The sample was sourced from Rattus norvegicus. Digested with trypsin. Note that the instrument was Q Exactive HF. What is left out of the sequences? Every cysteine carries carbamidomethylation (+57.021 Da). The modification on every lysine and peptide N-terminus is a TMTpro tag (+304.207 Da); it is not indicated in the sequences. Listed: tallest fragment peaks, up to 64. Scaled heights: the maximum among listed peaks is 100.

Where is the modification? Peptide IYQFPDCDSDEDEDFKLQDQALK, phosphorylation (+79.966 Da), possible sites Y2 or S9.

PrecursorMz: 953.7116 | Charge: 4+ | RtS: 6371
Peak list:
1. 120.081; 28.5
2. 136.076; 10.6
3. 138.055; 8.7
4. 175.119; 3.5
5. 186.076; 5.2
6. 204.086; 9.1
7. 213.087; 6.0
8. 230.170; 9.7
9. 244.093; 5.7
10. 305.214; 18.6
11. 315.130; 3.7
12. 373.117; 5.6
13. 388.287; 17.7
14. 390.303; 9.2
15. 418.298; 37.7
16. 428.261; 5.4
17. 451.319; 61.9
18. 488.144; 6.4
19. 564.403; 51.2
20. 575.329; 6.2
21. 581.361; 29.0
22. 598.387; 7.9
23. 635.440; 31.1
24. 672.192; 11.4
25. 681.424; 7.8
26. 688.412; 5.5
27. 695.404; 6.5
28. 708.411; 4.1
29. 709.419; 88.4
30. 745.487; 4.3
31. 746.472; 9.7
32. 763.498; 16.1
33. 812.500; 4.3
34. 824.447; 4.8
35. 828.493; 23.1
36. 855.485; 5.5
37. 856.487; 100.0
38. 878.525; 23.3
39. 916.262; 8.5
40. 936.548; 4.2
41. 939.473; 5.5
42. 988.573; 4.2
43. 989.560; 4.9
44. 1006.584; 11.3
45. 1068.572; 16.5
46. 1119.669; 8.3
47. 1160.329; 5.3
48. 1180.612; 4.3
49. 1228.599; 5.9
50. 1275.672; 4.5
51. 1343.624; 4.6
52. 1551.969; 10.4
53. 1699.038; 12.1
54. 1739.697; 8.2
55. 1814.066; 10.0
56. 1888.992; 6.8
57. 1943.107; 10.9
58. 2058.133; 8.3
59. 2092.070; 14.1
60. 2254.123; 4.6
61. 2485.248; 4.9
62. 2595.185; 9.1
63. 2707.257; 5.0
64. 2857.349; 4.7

It sits on S9: IYQFPDCDS(+79.97)DEDEDFKLQDQALK. b2 at 581.361, b3 at 709.419 and b4 at 856.487: consistent with S9, not with Y2.

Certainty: 99%
Marked peaks:
immonium F 120.081
immonium Y 136.076
internal-PD 213.087
internal-QD 244.093
tag ion 305.214
internal-DQA 315.130
internal-PDC 373.117
a1 390.303
b1 418.298
y1 451.319
internal-PDCD 488.144
y2 564.403
b2 581.361
y3 635.440
a3 681.424
internal-DFK 695.404
b3 709.419
y4-H2O 745.487
y4-NH3 746.472
y4 763.498
internal-EDFK 824.447
a4 828.493
b4 856.487
y5 878.525
y6-H2O 988.573
y6-NH3 989.560
y6 1006.584
b6 1068.572
y7 1119.669
b7 1228.599
b8 1343.624
y8 1551.969
y9 1699.038
y10 1814.066
y11 1943.107
y12 2058.133
b16-H3PO4 2595.185